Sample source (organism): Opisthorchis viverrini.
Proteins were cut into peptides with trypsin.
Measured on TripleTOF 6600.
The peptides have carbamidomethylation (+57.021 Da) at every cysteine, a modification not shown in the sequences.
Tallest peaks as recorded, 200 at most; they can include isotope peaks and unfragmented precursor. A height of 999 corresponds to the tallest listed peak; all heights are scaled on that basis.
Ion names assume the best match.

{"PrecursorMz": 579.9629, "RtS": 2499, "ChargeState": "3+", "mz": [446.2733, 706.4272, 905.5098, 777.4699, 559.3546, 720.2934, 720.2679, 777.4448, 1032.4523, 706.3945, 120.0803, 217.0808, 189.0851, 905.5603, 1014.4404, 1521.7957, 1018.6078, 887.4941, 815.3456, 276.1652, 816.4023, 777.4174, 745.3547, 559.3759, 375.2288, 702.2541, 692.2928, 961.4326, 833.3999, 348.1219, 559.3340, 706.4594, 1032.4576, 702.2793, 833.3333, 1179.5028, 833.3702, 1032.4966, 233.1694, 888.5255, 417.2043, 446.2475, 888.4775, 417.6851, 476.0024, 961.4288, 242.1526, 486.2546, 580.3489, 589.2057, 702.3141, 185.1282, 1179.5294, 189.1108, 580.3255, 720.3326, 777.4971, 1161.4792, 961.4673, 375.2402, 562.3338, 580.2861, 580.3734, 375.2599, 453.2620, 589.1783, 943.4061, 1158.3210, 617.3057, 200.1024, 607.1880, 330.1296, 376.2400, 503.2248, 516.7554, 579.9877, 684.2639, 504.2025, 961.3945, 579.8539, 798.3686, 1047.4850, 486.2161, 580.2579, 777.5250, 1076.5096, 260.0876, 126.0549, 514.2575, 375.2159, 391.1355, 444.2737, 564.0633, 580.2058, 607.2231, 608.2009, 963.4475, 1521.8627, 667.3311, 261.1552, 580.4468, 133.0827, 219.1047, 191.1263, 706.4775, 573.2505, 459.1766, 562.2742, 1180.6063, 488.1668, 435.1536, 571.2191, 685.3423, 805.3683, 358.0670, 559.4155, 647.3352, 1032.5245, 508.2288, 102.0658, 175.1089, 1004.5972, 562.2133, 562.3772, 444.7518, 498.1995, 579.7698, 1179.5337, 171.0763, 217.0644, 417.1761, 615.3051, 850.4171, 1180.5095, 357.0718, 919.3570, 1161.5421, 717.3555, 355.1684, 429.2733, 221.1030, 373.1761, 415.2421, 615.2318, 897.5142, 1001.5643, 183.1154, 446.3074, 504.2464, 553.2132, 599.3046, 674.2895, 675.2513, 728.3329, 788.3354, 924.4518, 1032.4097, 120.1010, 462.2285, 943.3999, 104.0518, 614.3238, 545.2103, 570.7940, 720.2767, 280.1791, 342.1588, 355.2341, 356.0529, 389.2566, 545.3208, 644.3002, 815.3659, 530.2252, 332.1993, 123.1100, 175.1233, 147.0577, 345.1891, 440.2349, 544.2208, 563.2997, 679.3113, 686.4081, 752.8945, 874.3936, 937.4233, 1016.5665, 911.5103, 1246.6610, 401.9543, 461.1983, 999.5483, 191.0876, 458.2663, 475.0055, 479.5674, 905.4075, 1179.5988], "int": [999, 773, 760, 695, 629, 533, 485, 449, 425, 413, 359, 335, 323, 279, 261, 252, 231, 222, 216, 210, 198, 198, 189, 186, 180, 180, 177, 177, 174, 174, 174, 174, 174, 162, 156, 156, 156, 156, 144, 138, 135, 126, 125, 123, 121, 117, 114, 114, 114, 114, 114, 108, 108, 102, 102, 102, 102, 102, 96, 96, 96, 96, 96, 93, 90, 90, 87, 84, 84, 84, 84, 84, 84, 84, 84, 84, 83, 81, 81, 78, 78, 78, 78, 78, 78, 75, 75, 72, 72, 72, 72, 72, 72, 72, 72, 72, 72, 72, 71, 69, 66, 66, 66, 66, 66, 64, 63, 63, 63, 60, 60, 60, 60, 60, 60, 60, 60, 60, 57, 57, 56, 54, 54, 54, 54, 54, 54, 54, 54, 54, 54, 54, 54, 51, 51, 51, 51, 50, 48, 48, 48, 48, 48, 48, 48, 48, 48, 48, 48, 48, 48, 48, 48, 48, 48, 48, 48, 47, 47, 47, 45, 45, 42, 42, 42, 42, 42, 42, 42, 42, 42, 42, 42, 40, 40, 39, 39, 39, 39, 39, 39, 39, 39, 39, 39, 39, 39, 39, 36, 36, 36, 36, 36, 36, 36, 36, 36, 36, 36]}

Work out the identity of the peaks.
276.1652: y2 | 375.2402: y3 | 446.2733: y4 | 559.3546: y5 | 280.1791: y5^2+ | 706.4272: y6 | 777.4699: y7 | 905.5098: y8 | 453.2620: y8^2+ | 1018.6078: y9 | 1521.7957: y14 | 217.0808: b2 | 348.1219: b3 | 435.1536: b4 | 720.2934: b7 | 833.3702: b8 | 961.4288: b9 | 1032.4576: b10 | 1179.5294: b11 | 887.4941: y8-18 | 888.4775: y8-17 | 444.7518: y8-17^2+ | 1001.5643: y9-17 | 752.8945: y14-17^2+ | 702.2793: b7-18 | 815.3456: b8-18 | 943.4061: b9-18 | 1014.4404: b10-18 | 1161.5421: b11-18 | 189.0851: a2 | 692.2928: a7 | 185.1282: int(LA) | 200.1024: int(QA) | 260.0876: int(SGD) | 332.1993: int(AFL) | 355.2341: int(LLQ) | 104.0518: immonium M | 120.0803: immonium F

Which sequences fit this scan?
SEMSGDLLQAFLAVTR - 99%

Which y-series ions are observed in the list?
y2, y3, y4, y5, y6, y7, y8, y9 and y14.

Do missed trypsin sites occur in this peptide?
None were missed.

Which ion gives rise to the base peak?
The signal at m/z 446.2733 is annotated y4: the last 4 residues (AVTR), charge 1+.

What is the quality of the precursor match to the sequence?
Theoretical m/z = 579.9662, thus error = -5.7 ppm.